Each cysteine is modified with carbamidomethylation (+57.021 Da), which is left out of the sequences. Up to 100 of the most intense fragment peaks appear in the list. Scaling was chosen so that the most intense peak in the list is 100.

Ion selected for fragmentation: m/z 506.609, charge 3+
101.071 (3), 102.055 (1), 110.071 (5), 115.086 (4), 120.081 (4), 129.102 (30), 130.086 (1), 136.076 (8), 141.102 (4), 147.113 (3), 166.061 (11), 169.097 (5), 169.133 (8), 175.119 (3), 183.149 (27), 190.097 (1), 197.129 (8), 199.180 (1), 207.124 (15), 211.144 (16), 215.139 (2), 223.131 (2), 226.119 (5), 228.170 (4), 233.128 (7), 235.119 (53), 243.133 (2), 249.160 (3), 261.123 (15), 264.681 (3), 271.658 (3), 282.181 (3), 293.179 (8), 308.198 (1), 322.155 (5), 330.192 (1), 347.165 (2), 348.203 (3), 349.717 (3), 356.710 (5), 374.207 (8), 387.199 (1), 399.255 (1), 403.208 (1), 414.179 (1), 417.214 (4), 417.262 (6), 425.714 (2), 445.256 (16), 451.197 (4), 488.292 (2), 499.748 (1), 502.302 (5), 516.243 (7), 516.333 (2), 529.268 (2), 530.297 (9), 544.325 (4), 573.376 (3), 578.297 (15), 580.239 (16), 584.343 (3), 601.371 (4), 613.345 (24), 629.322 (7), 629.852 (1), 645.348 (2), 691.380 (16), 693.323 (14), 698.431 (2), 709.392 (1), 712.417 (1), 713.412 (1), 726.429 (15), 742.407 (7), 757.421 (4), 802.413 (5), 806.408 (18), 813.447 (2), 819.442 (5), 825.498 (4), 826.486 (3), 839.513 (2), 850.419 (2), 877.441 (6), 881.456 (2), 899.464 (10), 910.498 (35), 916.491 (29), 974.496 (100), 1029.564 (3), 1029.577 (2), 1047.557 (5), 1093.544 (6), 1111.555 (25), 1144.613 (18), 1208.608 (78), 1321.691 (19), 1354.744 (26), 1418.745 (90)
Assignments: y1 175.119; y2 322.155; y3 451.197; y4 580.239; y5 693.323; y5²⁺ 347.165; y6 806.408; y7 877.441; y8 974.496; y9 1111.555; y10 1208.608; y11 1321.691; y12 1418.745; b2 197.129; b5 544.325; b7 712.417; b7²⁺ 356.710; b8 825.498; y3-CH4SO 387.199; y4-CH4SO 516.243; y5-CH4SO 629.322; y6-CH4SO 742.407; y7-CH4SO 813.447; y8-CH4SO 910.498; y9-CH4SO 1047.557; y9-H2O 1093.544; y10-CH4SO 1144.613; y12-CH4SO 1354.744; a2 169.133; a5 516.333; int(PA-CO) 141.102; int(PA) 169.097; int(PL-CO) 183.149; int(PH-CO) 207.124; int(PL) 211.144; int(LE-CO) 215.139; int(PH) 235.119; int(LE) 243.133; int(PAL) 282.181; int(PLP) 308.198; int(LPH) 348.203; int(PHPA) 403.208; int(PLPH) 445.256; int(PLPHPA) 613.345; imm. E 102.055; imm. H 110.071
What it could be:
* VPLPHPALLEEM(+15.99)R	0.99
Chemical formula: C68H112N18O19S
Monoisotopic mass: 1516.8072 Da
Share of listed intensity explained: 71%
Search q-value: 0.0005

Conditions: Species of origin: Nicotiana benthamiana. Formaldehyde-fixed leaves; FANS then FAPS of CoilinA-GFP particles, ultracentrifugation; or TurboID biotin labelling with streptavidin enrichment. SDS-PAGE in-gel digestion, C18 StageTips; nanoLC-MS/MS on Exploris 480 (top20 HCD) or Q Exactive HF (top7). Conditions of this sample: material: leaf nuclear fractions and isolated Cajal bodies; extract: fluorescence-activated sorted nuclei and particles, crosslink reversed; method: label-free, Orbitrap Exploris 480, top20 HCD; pooled peak list. Digest: trypsin. These are deconvoluted peaks, so an ion of higher charge, the precursor included, can appear at its 1+ m/z.